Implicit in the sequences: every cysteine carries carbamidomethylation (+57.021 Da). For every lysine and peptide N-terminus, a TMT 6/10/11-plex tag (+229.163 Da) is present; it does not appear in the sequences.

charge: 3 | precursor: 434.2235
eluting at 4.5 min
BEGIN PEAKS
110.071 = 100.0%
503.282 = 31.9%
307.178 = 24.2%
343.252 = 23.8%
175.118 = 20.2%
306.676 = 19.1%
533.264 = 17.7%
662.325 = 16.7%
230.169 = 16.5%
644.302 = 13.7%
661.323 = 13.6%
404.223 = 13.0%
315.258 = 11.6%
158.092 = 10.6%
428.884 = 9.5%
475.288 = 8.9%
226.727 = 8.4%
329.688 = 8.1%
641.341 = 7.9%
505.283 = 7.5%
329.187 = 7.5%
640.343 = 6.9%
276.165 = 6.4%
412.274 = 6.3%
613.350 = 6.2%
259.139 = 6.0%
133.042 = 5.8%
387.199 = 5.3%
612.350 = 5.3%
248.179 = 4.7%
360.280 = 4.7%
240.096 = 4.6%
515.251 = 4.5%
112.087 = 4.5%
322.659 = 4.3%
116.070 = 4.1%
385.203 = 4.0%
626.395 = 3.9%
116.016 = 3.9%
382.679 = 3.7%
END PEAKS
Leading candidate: ICHQEQTR
Posterior probability: 99%
Alternative assignments: none in contention
Mass error: -5.4 ppm
Backbone bonds with an ion: 7 of 7
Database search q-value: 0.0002
Fragment assignments:
ion	m/z
immonium H	110.07
immonium R-NH3	112.09
immonium C(cam)	133.04
y1-NH3	158.09
y1	175.12
whole tag	230.17
y2-NH3	259.14
y2	276.17
a1	315.26
b1	343.25
y3-NH3	387.20
y3	404.22
a2	475.29
b2	503.28
y4-H2O	515.25
y4	533.26
a3	612.35
b3	640.34
y5-NH3	644.30
y5	661.32

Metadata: Sample origin: Arabidopsis thaliana. The sample: material: whole seedlings. The peptides result from digestion with trypsin. Fragment spectra were generated by HCD and measured on Q Exactive.